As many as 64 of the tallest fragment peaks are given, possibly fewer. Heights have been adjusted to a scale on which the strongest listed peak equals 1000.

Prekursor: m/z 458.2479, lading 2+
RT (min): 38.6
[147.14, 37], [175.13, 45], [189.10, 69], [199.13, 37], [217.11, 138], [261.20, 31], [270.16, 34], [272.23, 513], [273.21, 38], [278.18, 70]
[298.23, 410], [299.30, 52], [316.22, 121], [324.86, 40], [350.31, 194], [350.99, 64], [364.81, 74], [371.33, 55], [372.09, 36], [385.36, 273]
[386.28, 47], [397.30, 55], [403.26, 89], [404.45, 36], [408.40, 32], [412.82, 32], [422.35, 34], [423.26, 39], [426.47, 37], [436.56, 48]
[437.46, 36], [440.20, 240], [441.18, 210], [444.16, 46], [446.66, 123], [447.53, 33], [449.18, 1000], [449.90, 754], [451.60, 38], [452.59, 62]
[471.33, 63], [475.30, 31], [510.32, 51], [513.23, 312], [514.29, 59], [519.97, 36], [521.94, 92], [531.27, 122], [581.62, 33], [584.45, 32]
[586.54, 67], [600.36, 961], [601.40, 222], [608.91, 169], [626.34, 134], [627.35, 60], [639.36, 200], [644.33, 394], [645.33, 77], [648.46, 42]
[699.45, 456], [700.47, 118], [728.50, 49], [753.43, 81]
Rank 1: DTVSQIPR (very strong, 99%)
Mods: none | Bonds covered: 6 of 7 | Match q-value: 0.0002 | Stretches of unproven order: D1-T2
Explained peaks: 175.13 = y1, 272.23 = y2, 385.36 = y3, 600.36 = y5, 699.45 = y6, 350.31 = y6(2+), 217.11 = b2, 316.22 = b3, 403.26 = b4, 531.27 = b5, 644.33 = b6, 199.13 = b2-18, 298.23 = b3-18, 626.34 = b6-18, 189.10 = a2, 513.23 = y4 or b5-18, 449.18 = precursor-18(2+), 386.28 = y3 M+1, 601.40 = y5 M+1, 645.33 = b6 M+1, 700.47 = y6 M+1

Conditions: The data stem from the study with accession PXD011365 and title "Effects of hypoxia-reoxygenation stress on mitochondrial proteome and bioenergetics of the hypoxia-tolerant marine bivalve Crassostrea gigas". organism=Magallana gigas. Sample conditions: material: gill mitochondria; extract: phosphoprotein-enriched mitochondrial proteins. Cleavage enzyme: trypsin. MS2 fragmentation method: CID. Fragment tolerance: 0.5 m/z.